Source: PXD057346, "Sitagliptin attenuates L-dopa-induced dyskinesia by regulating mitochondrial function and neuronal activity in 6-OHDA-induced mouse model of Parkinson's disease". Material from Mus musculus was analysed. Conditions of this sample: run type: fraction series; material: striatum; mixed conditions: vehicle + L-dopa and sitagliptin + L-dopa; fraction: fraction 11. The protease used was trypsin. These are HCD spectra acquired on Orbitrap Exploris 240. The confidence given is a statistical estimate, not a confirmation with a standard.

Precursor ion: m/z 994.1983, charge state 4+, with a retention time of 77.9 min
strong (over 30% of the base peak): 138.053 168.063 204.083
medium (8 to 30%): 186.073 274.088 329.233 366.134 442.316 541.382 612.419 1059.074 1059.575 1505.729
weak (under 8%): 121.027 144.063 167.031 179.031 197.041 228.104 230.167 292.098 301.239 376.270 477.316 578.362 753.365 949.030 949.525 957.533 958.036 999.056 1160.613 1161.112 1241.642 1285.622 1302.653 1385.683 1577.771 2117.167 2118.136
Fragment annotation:
m/z 376.270: y1
m/z 477.316: y2
m/z 578.362: y3
m/z 1302.653: y10
m/z 329.233: b1
m/z 442.316: b2
m/z 541.382: b3
m/z 612.419: b4
m/z 1285.622: y10-NH3
m/z 301.239: a1
m/z 138.053: ox HexNAc fragment
m/z 144.063: ox HexNAc fragment
m/z 168.063: ox HexNAc-2H2O
m/z 186.073: ox HexNAc-H2O
m/z 204.083: ox HexNAc
m/z 274.088: ox NeuAc-H2O
m/z 292.098: ox NeuAc
m/z 366.134: ox HexHexNAc
m/z 957.533: Y0²⁺
m/z 1059.074: Y1²⁺
m/z 1160.613: Y2²⁺
m/z 1241.642: Y3²⁺
m/z 230.167: intact tag
m/z 958.036: Y0²⁺ M+1
m/z 1059.575: Y1²⁺ M+1
m/z 1161.112: Y2²⁺ M+1
Shortlist: {"[+229.1629]-VLVAPPSEEANTTK[+229.1629] plus an N-glycan near 2060 Da; its composition is open": "90%"}